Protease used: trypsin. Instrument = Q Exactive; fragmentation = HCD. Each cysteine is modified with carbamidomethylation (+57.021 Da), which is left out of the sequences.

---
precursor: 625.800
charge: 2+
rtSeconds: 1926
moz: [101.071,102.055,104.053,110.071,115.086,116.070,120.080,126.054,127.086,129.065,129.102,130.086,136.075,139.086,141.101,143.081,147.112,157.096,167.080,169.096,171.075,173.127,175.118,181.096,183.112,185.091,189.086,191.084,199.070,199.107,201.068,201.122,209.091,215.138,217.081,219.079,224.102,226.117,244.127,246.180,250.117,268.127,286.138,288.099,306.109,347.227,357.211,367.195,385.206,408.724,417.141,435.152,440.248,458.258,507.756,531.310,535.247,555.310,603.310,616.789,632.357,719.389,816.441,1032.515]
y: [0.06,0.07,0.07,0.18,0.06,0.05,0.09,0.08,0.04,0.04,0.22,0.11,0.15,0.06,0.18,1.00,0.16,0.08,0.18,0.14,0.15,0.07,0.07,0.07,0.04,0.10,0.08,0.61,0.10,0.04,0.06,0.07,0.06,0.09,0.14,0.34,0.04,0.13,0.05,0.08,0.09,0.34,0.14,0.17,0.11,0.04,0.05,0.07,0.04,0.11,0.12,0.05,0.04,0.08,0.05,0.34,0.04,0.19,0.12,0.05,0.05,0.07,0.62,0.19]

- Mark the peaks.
  y1 +K at 147.112, y2 +V at 246.180, y3 +T at 347.227, y5 +PS at 531.310, y6 +T at 632.357, y7 +S at 719.389, y8 +P at 816.441, y8²⁺ at 408.724, y10 +SE at 1032.515, b2 +SM at 219.079, b3 +S at 306.109, b4 +E at 435.152, y1-H2O at 129.102, y1-NH3 at 130.086, y10-H2O²⁺ at 507.756, b2-H2O at 201.068, b3-H2O at 288.099, b4-H2O at 417.141, a2 at 191.084, prec-H2O²⁺ at 616.789, PST-H2O internal at 268.127, PST internal at 286.138, PSTV internal at 385.206, imm. E at 102.055, imm. M at 104.053

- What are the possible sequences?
  SMSEPSTPSTVK
Probability: 0.99
Lower-ranked matches: nothing close

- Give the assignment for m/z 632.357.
  Peak m/z 632.357 -> y6: the last 6 residues (TPSTVK), charge 1+.

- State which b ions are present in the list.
  b2, b3 and b4.

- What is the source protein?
  Bm4893 (Bm4893, A0A1I9GCK7), residues 146 to 157 (not unique: other genes encoding it, 1).

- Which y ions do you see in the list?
  y1, y2, y3, y5, y6, y7, y8 and y10.